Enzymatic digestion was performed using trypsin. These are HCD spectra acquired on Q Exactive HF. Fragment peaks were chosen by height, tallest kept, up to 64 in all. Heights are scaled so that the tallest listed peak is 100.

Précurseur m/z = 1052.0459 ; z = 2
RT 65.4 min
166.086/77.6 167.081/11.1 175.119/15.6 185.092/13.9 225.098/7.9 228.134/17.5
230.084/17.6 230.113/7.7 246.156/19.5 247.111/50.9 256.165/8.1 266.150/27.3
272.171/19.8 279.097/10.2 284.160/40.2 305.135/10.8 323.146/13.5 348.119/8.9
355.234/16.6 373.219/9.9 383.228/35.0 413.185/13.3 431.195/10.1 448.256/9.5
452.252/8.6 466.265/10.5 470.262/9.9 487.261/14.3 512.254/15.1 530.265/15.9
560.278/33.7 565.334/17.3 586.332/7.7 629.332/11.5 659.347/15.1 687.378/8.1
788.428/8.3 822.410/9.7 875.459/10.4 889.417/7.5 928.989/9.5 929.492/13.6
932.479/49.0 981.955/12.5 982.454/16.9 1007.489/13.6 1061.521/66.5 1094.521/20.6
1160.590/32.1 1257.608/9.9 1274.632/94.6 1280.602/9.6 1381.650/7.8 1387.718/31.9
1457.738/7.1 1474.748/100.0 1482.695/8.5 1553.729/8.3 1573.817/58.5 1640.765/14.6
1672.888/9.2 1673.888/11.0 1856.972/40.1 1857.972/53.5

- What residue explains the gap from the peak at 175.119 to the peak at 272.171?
  The separation is 97.052, consistent with proline (P) at residue mass 97.053.

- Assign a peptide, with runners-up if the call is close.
  1) VM[+15.9949]PSVVSINVEGSTTVNTPR [0.99]

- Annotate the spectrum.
  1474.748 y(14); 1274.632 y(12); 1061.521 y(10); 1573.817 y(15); 1857.972 y(18) isotope; 247.111 b(2); 932.479 y(9); 284.160 PSV internal; 1856.972 y(18); 383.228 PSVV internal; 1160.590 y(11); 1387.718 y(13); 266.150 PSV-H2O internal; 272.171 y(2); 228.134 IN internal; 565.334 b(6)-CH4SO; 530.265 b(5); 175.119 y(1); 512.254 b(5)-H2O; 487.261 y(4); 185.092 PS internal; 929.492 y(18)++ isotope; 413.185 b(4)-H2O; 629.332 b(6); 167.081 PS-H2O internal; 1673.888 y(16) isotope; 466.265 b(5)-CH4SO; 875.459 y(8); 431.195 b(4); 470.262 PSVVS internal; 373.219 y(3); 1257.608 y(12)-NH3; 928.989 y(18)++; 1672.888 y(16); 788.428 y(7); 687.378 y(6); 586.332 y(5)

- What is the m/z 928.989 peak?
  The ion observed at m/z 928.989 is y(18)++. It represents the last 18 residues (PSVVSINVEGSTTVNTPR), charge 2+.

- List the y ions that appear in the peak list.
  y1, y2, y3, y4, y5, y6, y7, y8, y9, y10, y11, y12, y13, y14, y15, y16 and y18.

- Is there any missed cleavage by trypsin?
  There are none.